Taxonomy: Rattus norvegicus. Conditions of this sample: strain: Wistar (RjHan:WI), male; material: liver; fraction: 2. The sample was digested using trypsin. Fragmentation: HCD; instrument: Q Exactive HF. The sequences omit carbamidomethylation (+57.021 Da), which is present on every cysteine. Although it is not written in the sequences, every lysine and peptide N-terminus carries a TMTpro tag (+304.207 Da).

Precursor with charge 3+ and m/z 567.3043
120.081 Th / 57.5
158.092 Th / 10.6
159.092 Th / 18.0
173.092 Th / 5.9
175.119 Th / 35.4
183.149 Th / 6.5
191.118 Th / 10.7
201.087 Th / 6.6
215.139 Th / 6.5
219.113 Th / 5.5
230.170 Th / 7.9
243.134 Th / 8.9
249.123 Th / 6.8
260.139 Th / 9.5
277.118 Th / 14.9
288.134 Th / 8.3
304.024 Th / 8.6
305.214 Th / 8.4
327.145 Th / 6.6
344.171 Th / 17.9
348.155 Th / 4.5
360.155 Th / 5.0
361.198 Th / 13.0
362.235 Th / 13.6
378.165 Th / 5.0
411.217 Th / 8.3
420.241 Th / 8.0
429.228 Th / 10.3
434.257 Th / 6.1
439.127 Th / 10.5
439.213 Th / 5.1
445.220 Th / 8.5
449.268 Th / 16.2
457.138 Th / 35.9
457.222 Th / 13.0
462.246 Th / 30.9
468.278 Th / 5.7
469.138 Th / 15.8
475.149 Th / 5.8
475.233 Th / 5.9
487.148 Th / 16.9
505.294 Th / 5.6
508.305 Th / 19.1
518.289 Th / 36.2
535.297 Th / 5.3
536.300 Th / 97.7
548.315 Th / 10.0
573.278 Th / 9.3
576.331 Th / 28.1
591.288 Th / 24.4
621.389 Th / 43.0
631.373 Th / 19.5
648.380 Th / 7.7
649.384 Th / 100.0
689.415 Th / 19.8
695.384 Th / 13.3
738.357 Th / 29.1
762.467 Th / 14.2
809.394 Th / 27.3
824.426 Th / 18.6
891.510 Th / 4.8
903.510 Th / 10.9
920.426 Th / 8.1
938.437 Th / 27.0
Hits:
#1 GSSLIEAFETWR [firm]
Mods: only the fixed ones
Formula: C71[13C]7H119N17[15N]2O23
Theoretical neutral mass: 1698.8902 Da
Error: +0.5 ppm
Share of listed intensity explained: 73%
Bonds covered: 11 of 11
Protein match: Dihydropyrimidinase (Dpys, Q63150)
Residues: 107-118
Organism: Rattus norvegicus
Neutral mass: 1698.891 Da
Residues the ladder does not order: none
Fragment matches:
175.12,y1
361.20,y2
462.25,y3
591.29,y4
738.36,y5
809.39,y6
938.44,y7
362.24,b1
449.27,b2
536.30,b3
649.38,b4
762.47,b5
891.51,b6
158.09,y1-NH3
344.17,y2-NH3
445.22,y3-NH3
573.28,y4-H2O
920.43,y7-H2O
518.29,b3-H2O
631.37,b4-H2O
508.31,a3
621.39,a4
173.09,internal-EA-CO
191.12,internal-AF-CO
201.09,internal-EA
215.14,internal-IE-CO
219.11,internal-AF
243.13,internal-IE
249.12,internal-FE-CO
260.14,internal-TW-CO
277.12,internal-FE
288.13,internal-TW
348.16,internal-EAF
360.16,internal-FET-H2O
378.17,internal-FET
120.08,imm F
159.09,imm W
305.21,tag ion